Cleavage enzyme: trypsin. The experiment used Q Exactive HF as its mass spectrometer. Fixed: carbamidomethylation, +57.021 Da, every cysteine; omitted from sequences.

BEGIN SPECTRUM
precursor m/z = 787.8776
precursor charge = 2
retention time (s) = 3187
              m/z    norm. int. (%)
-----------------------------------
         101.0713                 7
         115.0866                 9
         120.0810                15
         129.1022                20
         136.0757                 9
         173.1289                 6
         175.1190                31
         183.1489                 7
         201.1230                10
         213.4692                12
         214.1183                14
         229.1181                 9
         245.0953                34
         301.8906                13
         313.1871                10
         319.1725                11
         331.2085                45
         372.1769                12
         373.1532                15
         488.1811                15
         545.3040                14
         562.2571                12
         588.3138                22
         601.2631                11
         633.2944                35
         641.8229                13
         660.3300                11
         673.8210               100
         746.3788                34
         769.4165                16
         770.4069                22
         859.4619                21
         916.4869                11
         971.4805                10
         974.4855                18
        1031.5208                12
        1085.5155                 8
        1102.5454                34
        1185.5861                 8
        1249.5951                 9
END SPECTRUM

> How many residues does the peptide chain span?
It has 14 residues.

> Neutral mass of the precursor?
By the relation M = (m/z − 1.00728) × 2, M is 1573.741 Da.

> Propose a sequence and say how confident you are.
IDPM[Oxidation]QDIIANEGSR (98%)

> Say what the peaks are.
101.0713  imm(Q)
175.1190  y1
201.1230  a2
229.1181  b2
245.0953  internal PM[Oxidation]
319.1725  y3
373.1532  internal PM[Oxidation]Q
488.1811  internal DPM[Oxidation]Q
562.2571  y5
601.2631  b5
633.2944  y6
641.8229  y12-CH4SO++
673.8210  y12++
746.3788  y7
859.4619  y8
974.4855  y9
1085.5155  y10-NH3
1102.5454  y10
1185.5861  y11-CH4SO

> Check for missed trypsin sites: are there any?
Zero.